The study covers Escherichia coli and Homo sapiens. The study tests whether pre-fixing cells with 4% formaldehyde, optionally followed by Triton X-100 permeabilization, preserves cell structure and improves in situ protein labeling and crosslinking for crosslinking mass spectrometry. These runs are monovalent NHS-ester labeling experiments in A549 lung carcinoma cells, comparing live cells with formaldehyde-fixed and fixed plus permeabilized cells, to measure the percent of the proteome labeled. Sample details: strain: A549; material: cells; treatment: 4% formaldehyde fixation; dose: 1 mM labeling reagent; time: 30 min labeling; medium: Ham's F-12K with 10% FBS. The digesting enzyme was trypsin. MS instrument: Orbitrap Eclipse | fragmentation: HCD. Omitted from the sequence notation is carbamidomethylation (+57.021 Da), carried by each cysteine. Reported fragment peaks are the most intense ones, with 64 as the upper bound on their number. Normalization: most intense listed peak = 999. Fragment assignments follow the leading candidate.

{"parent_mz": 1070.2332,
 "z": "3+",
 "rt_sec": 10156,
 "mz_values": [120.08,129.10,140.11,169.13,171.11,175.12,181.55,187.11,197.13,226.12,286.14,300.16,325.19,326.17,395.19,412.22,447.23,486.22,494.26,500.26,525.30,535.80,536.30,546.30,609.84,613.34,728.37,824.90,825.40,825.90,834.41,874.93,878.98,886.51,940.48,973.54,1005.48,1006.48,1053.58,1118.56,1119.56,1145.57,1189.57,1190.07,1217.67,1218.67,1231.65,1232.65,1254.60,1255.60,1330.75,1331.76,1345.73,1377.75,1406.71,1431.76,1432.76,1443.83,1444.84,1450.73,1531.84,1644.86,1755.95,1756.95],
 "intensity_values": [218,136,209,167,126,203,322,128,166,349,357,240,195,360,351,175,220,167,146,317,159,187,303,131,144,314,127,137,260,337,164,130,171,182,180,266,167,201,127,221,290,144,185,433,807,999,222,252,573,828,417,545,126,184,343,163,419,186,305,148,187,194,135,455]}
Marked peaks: 175.12: y1, 447.23: y5, 546.30: y6, 886.51: y10, 973.54: y11, 535.80: y12^2+, 1217.67: y13, 1330.75: y14, 1443.83: y15, 1254.60: b12, 1450.73: b14, 486.22: b5-18, 824.90: b16-18^2+, 874.93: b17-17^2+, 325.19: internal QPV, 326.17: internal PVE, 412.22: internal PSGGL, 525.30: internal PSGGLL, 120.08: imm F, 825.40: b16-18^2+ isotope, 825.90: b16-18^2+ 2nd isotope, 1218.67: y13 isotope, 1255.60: b12 isotope, 1331.76: y14 isotope, 1444.84: y15 isotope
First choice: TSESVLSVEHGQPVESVLLFPSGGLLVSAGGR [fairly confident]
Mods: none
Error: +0.1 ppm
Cleavages seen: 11 of 31
Source protein: U3 small nucleolar RNA-associated protein 15 homolog (UTP15, Q8TED0)
Organism: Homo sapiens
Precursor neutral mass: 3207.678 Da
Stretches of unproven order: T1-Q12, P13-V14, E15-V17, G23-L26, S28-G31
Probably mixed in: GLDVPQVSLIINYDLPNNR (2+), giving 171.11: b2, 286.14: b3, 500.26: y4, 613.34: y5, 728.37: y6, 1005.48: y8, 1118.56: y9, 1231.65: y10, 1431.76: y12, 1755.95: y15